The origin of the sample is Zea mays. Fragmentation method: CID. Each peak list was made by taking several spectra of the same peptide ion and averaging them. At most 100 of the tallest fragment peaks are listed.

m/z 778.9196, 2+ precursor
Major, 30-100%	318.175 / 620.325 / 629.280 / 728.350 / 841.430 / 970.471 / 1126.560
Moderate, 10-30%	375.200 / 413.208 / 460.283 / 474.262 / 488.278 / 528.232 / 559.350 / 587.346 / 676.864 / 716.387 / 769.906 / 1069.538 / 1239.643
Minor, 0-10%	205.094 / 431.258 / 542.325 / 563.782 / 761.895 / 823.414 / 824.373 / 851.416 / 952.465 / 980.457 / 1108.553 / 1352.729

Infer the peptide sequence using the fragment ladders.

Precursor m/z 778.9196, charge 2+, neutral mass 1555.825 Da.

y ions, from the C-terminus, starting at water plus a proton (19.018):
y? 413.208: +394.190 = an open gap
y? 528.232: +115.024 = D
y? 629.280: +101.048 = T
y? 728.350: +99.070 = V
y? 841.430: +113.080 = L/I
y? 970.471: +129.041 = E
y? 1069.538: +99.067 = V
y? 1126.560: +57.022 = G
y? 1239.643: +113.083 = L/I
y? 1352.729: +113.086 = L/I
Last y ion to whole peptide (MH+): 204.10 = a gap (could be F + G, in either order)

In the b series, reading runs from the N-terminus and begins at a proton (1.007):
b2 205.094: +204.087 = a gap (could be F + G, in either order)
b3 318.175: +113.081 = L/I
b4 431.258: +113.083 = L/I
b5 488.278: +57.020 = G
b6 587.346: +99.068 = V
b7 716.387: +129.041 = E

Combined: {204.087}LLGVELVTD{394.190}. These steps give only the mass of each gap. Each L may be isoleucine.

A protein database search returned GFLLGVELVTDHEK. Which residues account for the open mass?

204.087 Da is GF, whose residues add up to 204.090.
394.190 Da is HEK, whose residues add up to 394.196.
Calculated mass 1555.825 Da; observed 1555.825 Da.

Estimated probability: 99%
Assignments: 205.094: b(2) | 318.175: b(3) | 413.208: y(3) | 431.258: b(4) | 460.283: a(5) | 488.278: b(5) | 528.232: y(4) | 559.350: a(6) | 563.782: y(10) 2+ | 587.346: b(6) | 620.325: y(11) 2+ | 629.280: y(5) | 676.864: y(12) 2+ | 716.387: b(7) | 728.350: y(6) | 769.906: precursor-H2O 2+ | 823.414: y(7)-H2O | 841.430: y(7) | 952.465: y(8)-H2O | 970.471: y(8) | 1069.538: y(9) | 1108.553: y(10)-H2O | 1126.560: y(10) | 1239.643: y(11) | 1352.729: y(12)